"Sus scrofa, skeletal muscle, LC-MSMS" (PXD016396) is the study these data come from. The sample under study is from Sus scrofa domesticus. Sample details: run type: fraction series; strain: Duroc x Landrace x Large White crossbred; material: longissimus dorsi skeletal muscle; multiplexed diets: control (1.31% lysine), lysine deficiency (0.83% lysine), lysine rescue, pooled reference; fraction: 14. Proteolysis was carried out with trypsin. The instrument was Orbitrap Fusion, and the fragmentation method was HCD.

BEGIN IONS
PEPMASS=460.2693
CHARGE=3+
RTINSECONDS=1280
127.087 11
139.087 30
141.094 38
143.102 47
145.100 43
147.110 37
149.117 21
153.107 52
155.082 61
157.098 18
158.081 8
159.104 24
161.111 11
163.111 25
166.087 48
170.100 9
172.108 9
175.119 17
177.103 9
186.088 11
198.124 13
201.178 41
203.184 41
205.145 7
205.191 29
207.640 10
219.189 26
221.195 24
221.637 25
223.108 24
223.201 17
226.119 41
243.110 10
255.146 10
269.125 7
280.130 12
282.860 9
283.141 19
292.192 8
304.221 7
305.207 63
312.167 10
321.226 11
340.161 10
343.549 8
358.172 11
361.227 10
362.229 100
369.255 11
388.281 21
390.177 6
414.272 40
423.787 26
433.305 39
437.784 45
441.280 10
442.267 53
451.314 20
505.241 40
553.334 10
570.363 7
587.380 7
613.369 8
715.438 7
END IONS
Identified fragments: 166.087: y(1)+; 223.108: y(2)+; 280.130: y(3)+; 505.241: y(6)+; 221.637: b(1)++
Suggested sequence: (itraq8)-HK(itraq8)PGAGGF
Probability correct: 75%
Also possible: something else (25%)
Observed mass: 1377.786 Da